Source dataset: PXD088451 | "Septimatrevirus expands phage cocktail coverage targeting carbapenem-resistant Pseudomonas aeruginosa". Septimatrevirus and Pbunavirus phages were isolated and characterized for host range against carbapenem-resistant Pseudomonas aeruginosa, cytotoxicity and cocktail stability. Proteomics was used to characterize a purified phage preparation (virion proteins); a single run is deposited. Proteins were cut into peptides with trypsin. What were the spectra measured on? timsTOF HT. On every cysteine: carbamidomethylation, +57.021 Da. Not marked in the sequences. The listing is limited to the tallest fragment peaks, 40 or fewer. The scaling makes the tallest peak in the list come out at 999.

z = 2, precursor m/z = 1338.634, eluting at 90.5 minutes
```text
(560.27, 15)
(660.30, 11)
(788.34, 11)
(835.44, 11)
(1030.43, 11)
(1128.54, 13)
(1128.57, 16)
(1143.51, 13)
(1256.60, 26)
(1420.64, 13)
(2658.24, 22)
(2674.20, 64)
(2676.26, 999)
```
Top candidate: GQCPEIVDMLIYEPETVAAQQER
Confidence in the match: about even, 60%
Alternatives: other, about even, 40%
Annotated peaks: 560.27 is y4, 1030.43 is b9, 1128.57 is y10, 1143.51 is b10, 1256.60 is b11, 1420.64 is y12, 2676.26 is precursor